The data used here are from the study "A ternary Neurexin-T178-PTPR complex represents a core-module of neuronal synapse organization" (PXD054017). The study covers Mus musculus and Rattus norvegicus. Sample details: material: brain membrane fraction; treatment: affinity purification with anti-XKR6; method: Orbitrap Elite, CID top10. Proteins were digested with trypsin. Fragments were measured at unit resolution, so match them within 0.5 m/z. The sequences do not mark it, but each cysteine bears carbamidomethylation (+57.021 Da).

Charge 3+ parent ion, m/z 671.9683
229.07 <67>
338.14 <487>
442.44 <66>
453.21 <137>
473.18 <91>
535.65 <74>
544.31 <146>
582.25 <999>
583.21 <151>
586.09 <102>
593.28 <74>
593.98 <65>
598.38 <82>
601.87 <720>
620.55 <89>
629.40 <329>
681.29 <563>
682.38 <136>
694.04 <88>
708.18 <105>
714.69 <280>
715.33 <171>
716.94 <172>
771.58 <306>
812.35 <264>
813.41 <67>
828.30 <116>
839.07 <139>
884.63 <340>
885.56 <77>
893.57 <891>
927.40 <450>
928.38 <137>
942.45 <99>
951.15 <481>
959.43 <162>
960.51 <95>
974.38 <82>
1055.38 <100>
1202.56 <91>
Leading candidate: LDS[+27.9949]ELKNMQDMVEDYR - good
Modified residues: formylation on S3
Elemental formula: C83H132N22O32S2
Precursor mass error: +0.6 ppm
Share of listed intensity explained: 80%
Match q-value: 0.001
Protein's organism: Homo sapiens
Order not shown by the fragments: S3-E4, K6-N7, Y15-R16
Fragment annotation:
229.07 <67> b_2
338.14 <487> y_2
442.44 <66> ?
453.21 <137> y_3
473.18 <91> b_4
535.65 <74> ?
544.31 <146> b_9++
582.25 <999> y_4
583.21 <151> y_4 M+1
586.09 <102> ?
593.28 <74> ?
593.98 <65> y_9++
598.38 <82> ?
601.87 <720> b_10++
620.55 <89> ?
629.40 <329> ?
681.29 <563> y_5
682.38 <136> y_5 M+1
694.04 <88> ?
708.18 <105> ?
714.69 <280> y_11++
715.33 <171> ?
716.94 <172> b_12++
771.58 <306> y_12++
812.35 <264> y_6
813.41 <67> y_6 M+1
828.30 <116> b_7
839.07 <139> b_14++
884.63 <340> ?
885.56 <77> ?
893.57 <891> y_14++
927.40 <450> y_7
928.38 <137> y_7 M+1
942.45 <99> ?
951.15 <481> y_15++
959.43 <162> b_8
960.51 <95> b_8 M+1
974.38 <82> ?
1055.38 <100> y_8
1202.56 <91> b_10